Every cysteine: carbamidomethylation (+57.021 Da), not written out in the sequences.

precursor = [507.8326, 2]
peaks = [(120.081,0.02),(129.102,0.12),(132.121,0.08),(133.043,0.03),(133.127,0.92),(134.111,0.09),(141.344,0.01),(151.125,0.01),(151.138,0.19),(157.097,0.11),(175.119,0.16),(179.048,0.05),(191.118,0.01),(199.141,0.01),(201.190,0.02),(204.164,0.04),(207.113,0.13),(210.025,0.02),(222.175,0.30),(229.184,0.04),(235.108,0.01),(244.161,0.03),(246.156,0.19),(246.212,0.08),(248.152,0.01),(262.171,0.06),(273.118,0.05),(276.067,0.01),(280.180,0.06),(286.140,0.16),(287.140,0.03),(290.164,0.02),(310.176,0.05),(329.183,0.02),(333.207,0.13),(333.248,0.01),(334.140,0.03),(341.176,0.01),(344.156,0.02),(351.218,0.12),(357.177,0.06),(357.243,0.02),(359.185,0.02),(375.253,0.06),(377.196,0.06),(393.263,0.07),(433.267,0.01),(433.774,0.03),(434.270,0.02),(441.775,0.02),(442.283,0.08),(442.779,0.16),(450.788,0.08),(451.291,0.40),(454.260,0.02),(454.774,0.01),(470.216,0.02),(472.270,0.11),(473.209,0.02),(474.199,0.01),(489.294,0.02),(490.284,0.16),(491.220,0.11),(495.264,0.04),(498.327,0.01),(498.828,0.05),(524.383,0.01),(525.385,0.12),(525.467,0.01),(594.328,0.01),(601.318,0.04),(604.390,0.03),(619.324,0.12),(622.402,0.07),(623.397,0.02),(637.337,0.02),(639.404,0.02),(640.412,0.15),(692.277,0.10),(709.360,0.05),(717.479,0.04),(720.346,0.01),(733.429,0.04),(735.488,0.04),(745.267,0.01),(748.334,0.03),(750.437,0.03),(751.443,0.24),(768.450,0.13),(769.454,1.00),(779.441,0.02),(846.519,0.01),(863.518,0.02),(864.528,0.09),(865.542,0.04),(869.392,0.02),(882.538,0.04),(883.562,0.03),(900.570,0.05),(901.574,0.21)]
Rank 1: LK[+4.0251]EDK[+4.0251]LEK[+4.0251] (confidence 99%)
Monoisotopic mass: 1013.6510 Da; Precursor mass error: -0.4 ppm; Explained intensity: 58%; Neutral mass: 1013.651 Da; Residues whose order the peaks leave open: none
Peak annotations: y_1 = 151.138, y_2 = 280.180, y_3 = 393.263, y_4 = 525.385, y_5 = 640.412, y_6 = 769.454, y_7 = 901.574, y_7 2+ = 451.291, b_2 = 246.212, b_3 = 375.253, b_4 = 490.284, b_5 = 622.402, b_6 = 735.488, b_7 = 864.528, y_1-H2O = 133.127, y_1-NH3 = 134.111, y_2-H2O = 262.171, y_6-H2O = 751.443, y_7-H2O = 883.562, y_7-H2O 2+ = 442.283, y_7-NH3 2+ = 442.779, b_2-NH3 = 229.184, b_3-H2O = 357.243, b_4-H2O = 472.270, b_5-H2O = 604.390, b_6-H2O = 717.479, b_7-H2O = 846.519, precursor-H2O 2+ = 498.828, int(DK[+4.0251]) = 248.152, int(K[+4.0251]ED-H2O) = 359.185, int(K[+4.0251]ED) = 377.196

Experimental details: The sample comes from Homo sapiens. The sample: strain: HEK293T; material: cells; extract: FLAG pull-down of PP7-tagged RNA. The proteins underwent trypsin digestion. Precursors were fragmented using HCD; instrument: Orbitrap Fusion.